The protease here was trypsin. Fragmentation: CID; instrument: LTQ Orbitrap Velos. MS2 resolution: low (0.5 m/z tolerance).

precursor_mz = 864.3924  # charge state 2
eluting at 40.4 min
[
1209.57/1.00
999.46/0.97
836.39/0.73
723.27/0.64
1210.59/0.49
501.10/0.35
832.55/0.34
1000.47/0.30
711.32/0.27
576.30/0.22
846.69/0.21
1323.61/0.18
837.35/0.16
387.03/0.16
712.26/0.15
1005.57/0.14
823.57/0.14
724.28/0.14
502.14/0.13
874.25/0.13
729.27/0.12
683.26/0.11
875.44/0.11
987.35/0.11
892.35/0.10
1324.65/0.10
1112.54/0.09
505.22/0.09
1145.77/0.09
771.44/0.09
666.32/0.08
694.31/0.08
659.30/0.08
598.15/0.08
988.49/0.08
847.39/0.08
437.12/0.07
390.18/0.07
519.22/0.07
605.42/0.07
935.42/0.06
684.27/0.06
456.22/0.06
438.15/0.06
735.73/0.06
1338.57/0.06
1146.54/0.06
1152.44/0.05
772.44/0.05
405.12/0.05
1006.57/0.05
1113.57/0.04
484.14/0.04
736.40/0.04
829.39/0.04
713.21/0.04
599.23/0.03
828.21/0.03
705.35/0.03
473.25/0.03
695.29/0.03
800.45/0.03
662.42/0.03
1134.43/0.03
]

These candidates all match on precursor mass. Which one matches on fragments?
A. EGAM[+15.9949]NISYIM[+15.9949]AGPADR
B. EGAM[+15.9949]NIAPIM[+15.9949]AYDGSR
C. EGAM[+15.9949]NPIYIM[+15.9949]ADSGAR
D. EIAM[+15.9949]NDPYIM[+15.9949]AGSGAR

C, namely EGAM[+15.9949]NPIYIM[+15.9949]ADSGAR.

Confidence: very strong, 99%
Fragment matches:
m/z 390.18: y4
m/z 505.22: y5 +D
m/z 576.30: y6 +A
m/z 723.27: y7 +M[+15.9949]
m/z 836.39: y8 +I
m/z 999.46: y9 +Y
m/z 1112.54: y10 +I
m/z 1209.57: y11 +P
m/z 605.42: y11++
m/z 1323.61: y12 +N
m/z 662.42: y12++
m/z 735.73: y13++ +M[+15.9949]
m/z 771.44: y14++ +A
m/z 405.12: b4
m/z 519.22: b5 +N
m/z 729.27: b7 +PI
m/z 892.35: b8 +Y
m/z 1005.57: b9 +I
m/z 1152.44: b10 +M[+15.9949]
m/z 1338.57: b12 +AD
m/z 705.35: y7-H2O
m/z 387.03: b4-H2O
m/z 501.10: b5-H2O
m/z 598.15: b6-H2O
m/z 711.32: b7-H2O
m/z 987.35: b9-H2O
m/z 1134.43: b10-H2O
m/z 724.28: y7 isotope
m/z 837.35: y8 isotope
m/z 1000.47: y9 isotope
m/z 1006.57: b9 isotope
m/z 1113.57: y10 isotope
m/z 1210.59: y11 isotope
m/z 1324.65: y12 isotope